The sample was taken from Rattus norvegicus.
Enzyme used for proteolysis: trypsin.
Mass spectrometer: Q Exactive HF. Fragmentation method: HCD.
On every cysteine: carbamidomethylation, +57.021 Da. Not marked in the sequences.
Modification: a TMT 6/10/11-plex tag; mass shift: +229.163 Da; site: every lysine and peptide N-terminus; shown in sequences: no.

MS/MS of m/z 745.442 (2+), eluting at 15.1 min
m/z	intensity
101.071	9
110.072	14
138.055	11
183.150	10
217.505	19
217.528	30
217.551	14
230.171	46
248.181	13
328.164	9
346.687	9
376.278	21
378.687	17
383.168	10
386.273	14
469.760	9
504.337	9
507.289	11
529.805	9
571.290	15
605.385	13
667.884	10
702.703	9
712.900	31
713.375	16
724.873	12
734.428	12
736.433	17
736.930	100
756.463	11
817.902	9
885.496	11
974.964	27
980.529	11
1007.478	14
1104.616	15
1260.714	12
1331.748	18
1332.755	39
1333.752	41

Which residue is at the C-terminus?
Lysine (K)

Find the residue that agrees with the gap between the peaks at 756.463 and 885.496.
For a gap of 129.033, the match is glutamate (E), with residue mass 129.043.

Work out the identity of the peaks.
736.930 [precursor-NH3^2], 230.171 [whole tag], 376.278 [y(1)], 736.433 [precursor-H2O^2], 1104.616 [y(8)], 386.273 [b(1)], 605.385 [y(4)], 734.428 [y(5)], 885.496 [b(5)], 756.463 [b(4)], 504.337 [y(3)], 101.071 [immonium Q]

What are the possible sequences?
RLQEETGAK - very strong

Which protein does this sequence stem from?
KH domain-containing, RNA-binding, signal transduction-associated protein 1 (Khdrbs1, Q91V33), residues 186 to 194 (not unique: other genes encoding it, 1).

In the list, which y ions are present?
y1, y3, y4, y5 and y8.

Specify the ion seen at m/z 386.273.
m/z 386.273 corresponds to b(1), i.e. the first residue (R), charge 1+.

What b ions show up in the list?
b1, b4 and b5.